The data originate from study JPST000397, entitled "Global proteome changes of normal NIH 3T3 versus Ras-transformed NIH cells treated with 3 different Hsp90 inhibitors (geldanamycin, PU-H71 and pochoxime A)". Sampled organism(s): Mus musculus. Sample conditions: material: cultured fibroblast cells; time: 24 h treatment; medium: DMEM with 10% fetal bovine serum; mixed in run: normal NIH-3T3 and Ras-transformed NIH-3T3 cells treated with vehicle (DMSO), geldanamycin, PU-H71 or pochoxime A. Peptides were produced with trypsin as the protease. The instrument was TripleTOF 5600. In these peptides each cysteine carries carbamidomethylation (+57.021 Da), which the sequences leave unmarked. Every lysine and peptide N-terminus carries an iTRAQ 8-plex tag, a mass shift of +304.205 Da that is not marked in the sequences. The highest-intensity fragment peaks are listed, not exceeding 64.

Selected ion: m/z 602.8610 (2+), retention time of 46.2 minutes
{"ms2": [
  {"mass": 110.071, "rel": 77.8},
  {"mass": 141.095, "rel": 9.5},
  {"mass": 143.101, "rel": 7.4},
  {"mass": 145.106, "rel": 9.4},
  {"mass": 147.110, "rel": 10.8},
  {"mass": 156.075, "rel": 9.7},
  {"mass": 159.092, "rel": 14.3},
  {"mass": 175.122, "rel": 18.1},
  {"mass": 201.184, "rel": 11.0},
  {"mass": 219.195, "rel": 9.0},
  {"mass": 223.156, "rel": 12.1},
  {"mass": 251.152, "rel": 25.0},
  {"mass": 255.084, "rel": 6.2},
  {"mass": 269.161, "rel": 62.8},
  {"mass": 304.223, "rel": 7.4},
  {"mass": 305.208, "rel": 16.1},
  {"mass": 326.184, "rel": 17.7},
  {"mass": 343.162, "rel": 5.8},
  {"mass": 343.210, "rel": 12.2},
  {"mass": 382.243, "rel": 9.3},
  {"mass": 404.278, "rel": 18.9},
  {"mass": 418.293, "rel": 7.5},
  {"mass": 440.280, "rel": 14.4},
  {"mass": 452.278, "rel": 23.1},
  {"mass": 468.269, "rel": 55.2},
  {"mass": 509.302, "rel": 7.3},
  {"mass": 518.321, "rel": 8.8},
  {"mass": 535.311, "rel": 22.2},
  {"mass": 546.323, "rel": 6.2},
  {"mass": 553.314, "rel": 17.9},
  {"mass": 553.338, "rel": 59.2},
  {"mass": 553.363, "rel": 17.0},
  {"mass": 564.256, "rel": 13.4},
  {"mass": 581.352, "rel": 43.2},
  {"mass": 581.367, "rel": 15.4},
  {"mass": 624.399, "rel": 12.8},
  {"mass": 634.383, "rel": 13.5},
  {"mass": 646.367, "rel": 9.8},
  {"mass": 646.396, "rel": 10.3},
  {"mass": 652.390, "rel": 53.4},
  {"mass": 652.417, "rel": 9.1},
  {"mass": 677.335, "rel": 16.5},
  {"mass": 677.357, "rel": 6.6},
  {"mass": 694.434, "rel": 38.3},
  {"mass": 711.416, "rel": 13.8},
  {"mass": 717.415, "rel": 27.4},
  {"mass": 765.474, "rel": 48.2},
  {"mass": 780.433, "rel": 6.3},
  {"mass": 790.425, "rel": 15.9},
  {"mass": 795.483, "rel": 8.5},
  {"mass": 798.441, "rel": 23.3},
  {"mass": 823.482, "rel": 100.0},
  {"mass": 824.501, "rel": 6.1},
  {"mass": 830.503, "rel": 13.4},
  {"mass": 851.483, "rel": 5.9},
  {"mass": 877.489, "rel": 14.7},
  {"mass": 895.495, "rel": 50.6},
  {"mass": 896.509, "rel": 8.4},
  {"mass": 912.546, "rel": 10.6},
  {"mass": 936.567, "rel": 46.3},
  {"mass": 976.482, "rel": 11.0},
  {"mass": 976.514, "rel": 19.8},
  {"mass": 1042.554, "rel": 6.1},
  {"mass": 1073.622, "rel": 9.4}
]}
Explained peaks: 110.071 = imm. H, 269.161 = y2, 382.243 = y3, 440.280 = a1, 468.269 = b1, 553.363 = a2, 581.367 = b2, 694.434 = b3, 795.483 = a4, 823.482 = b4, 936.567 = b5, 1073.622 = b6
Candidate: YLLEIHL (very high, 99%)
Molecular formula: C51[13C]7H93N12[15N]O14; Calculated monoisotopic mass: 1203.7170 Da; Explained intensity: 35%; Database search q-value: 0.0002; Source protein: Protein mono-ADP-ribosyltransferase PARP3 (Parp3, Q3ULW8); Residues: 527-533; Neutral mass: 1203.707 Da; Order not shown by the fragments: none